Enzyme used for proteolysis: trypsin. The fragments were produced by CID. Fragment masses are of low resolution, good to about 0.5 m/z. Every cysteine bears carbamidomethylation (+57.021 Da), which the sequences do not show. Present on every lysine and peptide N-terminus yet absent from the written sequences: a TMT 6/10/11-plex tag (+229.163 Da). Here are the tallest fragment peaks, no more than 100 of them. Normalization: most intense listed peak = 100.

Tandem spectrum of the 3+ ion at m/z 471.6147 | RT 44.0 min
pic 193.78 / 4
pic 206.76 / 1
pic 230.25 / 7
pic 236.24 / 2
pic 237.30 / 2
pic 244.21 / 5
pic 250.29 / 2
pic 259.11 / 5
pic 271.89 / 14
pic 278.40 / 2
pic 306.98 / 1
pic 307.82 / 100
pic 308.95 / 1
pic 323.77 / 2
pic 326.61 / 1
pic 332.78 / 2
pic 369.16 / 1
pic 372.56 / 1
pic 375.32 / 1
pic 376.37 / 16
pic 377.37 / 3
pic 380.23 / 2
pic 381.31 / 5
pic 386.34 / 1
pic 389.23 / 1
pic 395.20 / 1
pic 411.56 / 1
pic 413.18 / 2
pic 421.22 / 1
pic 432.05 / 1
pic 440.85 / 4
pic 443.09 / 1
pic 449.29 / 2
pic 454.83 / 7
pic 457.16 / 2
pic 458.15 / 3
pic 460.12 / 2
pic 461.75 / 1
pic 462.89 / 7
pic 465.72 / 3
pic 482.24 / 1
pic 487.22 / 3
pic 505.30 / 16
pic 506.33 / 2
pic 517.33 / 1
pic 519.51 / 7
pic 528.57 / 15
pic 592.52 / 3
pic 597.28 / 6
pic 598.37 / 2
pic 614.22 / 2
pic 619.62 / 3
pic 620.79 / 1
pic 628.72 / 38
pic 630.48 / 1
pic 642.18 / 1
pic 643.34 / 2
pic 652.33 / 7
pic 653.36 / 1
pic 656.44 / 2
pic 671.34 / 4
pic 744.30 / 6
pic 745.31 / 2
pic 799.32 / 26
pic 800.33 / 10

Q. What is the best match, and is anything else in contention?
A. RLDFFEK 99%

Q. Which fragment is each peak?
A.
- b1^2, 193.78
- b3^2, 307.82
- y1, 376.37
- y1+i, 377.37
- b4^2, 381.31
- b5^2, 454.83
- y2-H2O, 487.22
- y2, 505.30
- y2+i, 506.33
- b6^2, 519.51
- b3-NH3, 597.28
- b3-NH3+i, 598.37
- y3, 652.33
- y3+i, 653.36
- y4, 799.32
- y4+i, 800.33

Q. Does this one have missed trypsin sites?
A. The missed-cleavage count is 1, with no cut after R1.

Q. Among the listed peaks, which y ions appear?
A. y1, y2, y3 and y4.

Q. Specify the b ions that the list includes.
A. b1, b3, b4, b5 and b6.

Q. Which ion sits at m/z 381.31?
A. Peak m/z 381.31 -> b4^2: the first 4 residues (RLDF), charge 2+.